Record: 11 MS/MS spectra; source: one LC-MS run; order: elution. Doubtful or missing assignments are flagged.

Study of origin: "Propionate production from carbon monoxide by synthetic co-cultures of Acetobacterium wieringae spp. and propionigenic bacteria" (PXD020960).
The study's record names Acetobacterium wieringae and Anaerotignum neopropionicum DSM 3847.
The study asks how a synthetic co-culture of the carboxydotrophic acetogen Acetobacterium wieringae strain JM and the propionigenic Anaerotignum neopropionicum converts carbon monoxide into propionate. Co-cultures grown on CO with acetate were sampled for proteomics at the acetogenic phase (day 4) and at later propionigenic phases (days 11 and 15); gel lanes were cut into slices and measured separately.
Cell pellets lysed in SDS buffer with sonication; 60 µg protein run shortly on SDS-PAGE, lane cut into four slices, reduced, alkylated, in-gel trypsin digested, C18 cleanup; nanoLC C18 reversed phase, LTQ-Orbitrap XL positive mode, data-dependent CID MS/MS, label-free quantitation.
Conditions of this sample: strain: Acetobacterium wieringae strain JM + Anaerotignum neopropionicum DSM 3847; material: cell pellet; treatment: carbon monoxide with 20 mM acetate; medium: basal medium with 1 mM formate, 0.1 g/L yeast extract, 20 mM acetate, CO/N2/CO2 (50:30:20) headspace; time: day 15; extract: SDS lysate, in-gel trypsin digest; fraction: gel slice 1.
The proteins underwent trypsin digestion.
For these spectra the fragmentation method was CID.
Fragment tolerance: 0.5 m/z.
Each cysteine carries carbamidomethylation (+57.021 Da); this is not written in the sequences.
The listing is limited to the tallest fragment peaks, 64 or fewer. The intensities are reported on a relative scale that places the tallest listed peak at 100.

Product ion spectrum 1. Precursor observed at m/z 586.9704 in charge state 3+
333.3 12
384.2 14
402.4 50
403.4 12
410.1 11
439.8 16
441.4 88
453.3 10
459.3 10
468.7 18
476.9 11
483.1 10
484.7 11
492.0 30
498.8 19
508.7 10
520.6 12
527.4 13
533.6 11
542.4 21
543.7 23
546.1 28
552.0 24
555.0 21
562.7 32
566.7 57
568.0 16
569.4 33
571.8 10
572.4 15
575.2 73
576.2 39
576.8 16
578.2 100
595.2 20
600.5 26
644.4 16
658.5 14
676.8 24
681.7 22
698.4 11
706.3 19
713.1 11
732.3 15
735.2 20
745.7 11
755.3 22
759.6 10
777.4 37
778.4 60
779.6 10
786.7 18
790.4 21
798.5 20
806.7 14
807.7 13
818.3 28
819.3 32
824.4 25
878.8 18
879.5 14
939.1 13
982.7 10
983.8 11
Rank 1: KTGHSTVAVTTDGTAQGK [toss-up, 50%]; something unlisted [toss-up, 50%]
Fragment matches: 439.8 y9++, 441.4 b9++, 542.4 b11++, 595.2 b6-NH3, 777.4 y8, 778.4 b16++

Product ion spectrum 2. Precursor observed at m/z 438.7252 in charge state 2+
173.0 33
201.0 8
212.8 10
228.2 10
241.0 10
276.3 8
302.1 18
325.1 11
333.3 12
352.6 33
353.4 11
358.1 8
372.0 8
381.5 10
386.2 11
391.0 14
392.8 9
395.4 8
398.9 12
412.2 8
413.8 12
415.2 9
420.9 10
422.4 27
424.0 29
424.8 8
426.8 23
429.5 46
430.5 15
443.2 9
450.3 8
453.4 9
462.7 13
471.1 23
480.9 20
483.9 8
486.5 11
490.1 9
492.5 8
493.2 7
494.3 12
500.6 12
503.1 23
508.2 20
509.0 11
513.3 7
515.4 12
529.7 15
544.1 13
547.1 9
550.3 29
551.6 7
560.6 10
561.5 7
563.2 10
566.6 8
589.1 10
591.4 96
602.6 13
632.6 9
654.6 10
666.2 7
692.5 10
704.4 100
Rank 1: TAIEEASR [toss-up, 50%]; something unlisted [toss-up, 50%]
Fragment matches: 173.0 b2, 333.3 y3, 352.6 y6++, 415.2 b4, 429.5 precursor-H2O++, 591.4 y5, 704.4 y6

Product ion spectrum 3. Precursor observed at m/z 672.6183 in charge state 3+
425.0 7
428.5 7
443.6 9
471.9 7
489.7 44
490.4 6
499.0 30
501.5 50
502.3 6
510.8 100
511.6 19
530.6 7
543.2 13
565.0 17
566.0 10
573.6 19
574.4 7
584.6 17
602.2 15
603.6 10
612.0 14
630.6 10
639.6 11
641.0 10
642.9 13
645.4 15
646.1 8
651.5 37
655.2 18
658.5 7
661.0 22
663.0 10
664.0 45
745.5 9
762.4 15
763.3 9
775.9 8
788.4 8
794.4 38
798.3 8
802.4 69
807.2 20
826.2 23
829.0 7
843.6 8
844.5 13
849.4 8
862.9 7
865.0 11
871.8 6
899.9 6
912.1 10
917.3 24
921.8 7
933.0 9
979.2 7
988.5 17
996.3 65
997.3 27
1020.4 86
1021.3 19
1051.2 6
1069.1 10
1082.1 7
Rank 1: unassigned

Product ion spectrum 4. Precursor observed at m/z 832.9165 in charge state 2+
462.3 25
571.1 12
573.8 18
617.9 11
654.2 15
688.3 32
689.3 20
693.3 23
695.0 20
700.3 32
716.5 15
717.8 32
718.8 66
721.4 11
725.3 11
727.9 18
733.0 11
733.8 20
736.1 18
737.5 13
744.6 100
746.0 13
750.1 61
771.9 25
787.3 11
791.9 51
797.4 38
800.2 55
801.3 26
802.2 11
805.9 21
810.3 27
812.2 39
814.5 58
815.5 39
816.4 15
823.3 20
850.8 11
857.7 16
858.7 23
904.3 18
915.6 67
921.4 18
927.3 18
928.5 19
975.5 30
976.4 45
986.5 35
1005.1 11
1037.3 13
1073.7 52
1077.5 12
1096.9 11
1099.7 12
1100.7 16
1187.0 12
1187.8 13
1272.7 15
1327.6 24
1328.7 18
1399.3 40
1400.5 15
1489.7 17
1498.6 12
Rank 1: IYTDVSAGNPSSGQLR [very likely, 90%]
Calculated monoisotopic mass: 1663.8166 Da
Stretches of unproven order: I1-Y2, T3-V5, P10-R16
Fragment matches: 695.0 y14++, 744.6 y7, 858.7 y8, 915.6 y9, 921.4 b9, 986.5 y10, 1073.7 y11

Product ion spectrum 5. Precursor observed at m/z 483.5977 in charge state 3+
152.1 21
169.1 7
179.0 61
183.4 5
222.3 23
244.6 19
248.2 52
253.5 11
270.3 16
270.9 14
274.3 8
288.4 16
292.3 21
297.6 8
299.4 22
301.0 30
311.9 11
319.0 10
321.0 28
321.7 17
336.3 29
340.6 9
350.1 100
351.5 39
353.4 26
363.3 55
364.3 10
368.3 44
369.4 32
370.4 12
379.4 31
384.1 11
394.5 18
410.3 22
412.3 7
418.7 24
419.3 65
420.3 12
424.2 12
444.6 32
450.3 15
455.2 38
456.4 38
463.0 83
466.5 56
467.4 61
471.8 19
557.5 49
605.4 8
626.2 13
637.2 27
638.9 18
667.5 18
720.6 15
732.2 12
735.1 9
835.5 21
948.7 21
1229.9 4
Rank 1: unidentified

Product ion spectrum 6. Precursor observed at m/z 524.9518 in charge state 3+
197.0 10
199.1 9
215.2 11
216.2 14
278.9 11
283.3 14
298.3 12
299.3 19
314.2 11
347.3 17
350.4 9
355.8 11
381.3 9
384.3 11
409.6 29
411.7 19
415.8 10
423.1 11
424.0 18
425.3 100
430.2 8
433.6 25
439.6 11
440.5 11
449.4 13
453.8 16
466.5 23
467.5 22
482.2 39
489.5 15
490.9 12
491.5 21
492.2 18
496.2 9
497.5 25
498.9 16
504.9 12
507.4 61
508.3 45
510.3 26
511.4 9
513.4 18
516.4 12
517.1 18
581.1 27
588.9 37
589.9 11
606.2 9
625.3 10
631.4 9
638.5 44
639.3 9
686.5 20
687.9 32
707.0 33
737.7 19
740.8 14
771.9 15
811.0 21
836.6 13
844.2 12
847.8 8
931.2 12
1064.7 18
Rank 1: TPVVITPHFAEFSK [very likely, 95%]
Calculated monoisotopic mass: 1571.8348 Da
Stretches of unproven order: T1-P2, I5-T6, P7-E11, F12-K14
Fragment matches: 199.1 b2, 298.3 b3, 381.3 y3, 482.2 y8++, 510.3 y4 or b5, 588.9 y10++, 638.5 y11++, 687.9 y12++

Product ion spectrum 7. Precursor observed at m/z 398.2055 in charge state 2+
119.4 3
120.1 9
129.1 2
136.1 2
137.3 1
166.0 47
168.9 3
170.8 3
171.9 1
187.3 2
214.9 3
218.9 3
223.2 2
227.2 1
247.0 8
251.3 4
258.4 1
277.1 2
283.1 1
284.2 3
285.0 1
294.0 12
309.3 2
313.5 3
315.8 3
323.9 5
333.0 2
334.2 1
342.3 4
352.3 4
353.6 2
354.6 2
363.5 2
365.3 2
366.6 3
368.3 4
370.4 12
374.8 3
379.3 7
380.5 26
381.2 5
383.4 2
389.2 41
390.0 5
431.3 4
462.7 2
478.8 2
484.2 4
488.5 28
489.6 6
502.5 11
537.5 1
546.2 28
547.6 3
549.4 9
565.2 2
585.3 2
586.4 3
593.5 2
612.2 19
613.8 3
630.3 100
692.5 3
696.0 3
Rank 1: unassigned

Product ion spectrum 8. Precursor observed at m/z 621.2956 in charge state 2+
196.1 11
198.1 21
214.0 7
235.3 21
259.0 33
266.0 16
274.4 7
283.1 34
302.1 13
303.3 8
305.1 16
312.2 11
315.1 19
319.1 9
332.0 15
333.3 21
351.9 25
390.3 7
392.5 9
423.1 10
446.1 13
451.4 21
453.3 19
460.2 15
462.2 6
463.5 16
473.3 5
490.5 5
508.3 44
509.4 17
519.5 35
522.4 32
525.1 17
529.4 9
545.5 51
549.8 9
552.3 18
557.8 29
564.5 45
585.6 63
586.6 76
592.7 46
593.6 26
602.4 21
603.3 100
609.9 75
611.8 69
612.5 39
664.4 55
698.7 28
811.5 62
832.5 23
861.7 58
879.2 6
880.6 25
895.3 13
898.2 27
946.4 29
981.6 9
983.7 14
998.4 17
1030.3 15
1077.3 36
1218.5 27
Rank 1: not identified

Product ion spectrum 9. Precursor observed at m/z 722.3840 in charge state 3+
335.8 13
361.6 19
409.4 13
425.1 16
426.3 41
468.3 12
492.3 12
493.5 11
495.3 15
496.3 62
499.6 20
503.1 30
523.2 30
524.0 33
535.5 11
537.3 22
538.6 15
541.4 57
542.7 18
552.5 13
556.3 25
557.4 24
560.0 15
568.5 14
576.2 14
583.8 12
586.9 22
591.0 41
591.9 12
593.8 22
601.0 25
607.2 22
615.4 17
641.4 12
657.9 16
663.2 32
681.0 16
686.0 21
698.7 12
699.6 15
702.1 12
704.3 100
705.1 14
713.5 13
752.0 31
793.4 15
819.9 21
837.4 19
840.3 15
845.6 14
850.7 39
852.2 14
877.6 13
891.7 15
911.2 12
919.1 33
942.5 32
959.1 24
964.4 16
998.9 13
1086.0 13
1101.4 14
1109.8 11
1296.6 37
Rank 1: unknown

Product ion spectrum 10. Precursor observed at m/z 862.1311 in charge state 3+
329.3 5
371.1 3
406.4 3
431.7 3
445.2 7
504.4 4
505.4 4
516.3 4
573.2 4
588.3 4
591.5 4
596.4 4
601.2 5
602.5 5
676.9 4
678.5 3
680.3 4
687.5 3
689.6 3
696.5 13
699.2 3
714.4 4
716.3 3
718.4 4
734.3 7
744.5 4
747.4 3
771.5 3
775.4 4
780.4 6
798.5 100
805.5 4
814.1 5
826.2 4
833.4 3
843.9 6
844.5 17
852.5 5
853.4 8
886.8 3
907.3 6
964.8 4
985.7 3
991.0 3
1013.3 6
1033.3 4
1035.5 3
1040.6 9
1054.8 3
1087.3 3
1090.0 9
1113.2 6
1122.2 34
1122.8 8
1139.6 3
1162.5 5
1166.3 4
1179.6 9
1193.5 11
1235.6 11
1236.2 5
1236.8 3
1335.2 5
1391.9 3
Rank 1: no peptide assigned

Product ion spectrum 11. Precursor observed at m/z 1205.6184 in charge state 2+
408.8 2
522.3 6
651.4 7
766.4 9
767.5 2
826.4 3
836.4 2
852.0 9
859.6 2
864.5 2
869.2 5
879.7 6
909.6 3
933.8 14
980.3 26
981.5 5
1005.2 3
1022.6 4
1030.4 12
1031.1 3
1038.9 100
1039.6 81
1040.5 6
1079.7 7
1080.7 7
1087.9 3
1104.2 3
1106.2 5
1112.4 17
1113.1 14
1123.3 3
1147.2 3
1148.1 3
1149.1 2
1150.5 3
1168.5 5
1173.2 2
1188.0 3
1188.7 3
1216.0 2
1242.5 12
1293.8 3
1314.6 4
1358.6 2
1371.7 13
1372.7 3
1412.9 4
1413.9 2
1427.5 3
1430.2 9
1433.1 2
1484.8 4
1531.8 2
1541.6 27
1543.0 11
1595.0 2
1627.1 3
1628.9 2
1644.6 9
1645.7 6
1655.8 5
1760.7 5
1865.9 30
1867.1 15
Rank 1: none found